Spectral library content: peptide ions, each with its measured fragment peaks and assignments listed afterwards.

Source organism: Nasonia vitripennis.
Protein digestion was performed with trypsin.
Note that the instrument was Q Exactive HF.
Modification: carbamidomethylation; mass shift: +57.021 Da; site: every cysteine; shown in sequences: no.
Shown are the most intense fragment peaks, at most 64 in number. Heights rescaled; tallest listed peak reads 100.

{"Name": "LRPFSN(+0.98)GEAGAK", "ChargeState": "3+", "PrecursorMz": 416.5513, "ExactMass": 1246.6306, "mz_array": [87.055, 101.071, 102.055, 110.071, 115.087, 120.081, 127.050, 129.102, 130.086, 136.076, 141.065, 143.081, 147.113, 159.076, 175.119, 187.071, 197.128, 199.107, 199.180, 215.139, 217.133, 218.150, 219.148, 227.102, 227.174, 231.097, 243.663, 245.128, 253.165, 260.196, 270.193, 275.171, 276.155, 301.177, 334.175, 345.222, 346.209, 375.223, 386.213, 407.241, 460.248, 475.250, 486.319, 500.757, 501.266, 510.302, 514.314, 531.290, 532.272, 553.789, 559.273, 567.781, 572.308, 574.356, 589.308, 601.339, 605.312, 617.343, 645.387, 647.299, 700.382, 718.394, 734.329, 774.412], "intensity_array": [14, 11, 6, 11, 20, 62, 10, 46, 18, 15, 21, 12, 46, 16, 52, 21, 13, 13, 90, 13, 18, 13, 48, 9, 27, 12, 67, 10, 55, 6, 30, 23, 12, 10, 12, 27, 40, 16, 12, 10, 19, 12, 17, 32, 15, 6, 40, 14, 44, 28, 6, 11, 13, 12, 10, 10, 100, 14, 14, 45, 12, 39, 16, 14], "annotation": ["", "", "immonium E", "", "", "immonium F", "", "y1-18", "y1-17", "", "", "", "y1", "", "b3-18^2", "", "", "", "", "", "", "y2", "", "", "", "", "", "", "b2-17", "", "b2", "y3", "", "b5^2", "", "", "y4", "", "", "", "", "y5", "a4", "", "", "", "b4", "", "y6", "", "y11-17^2", "y11^2", "", "", "", "b5", "", "", "", "y7", "", "", "y8", ""]}
Posterior probability: 0.99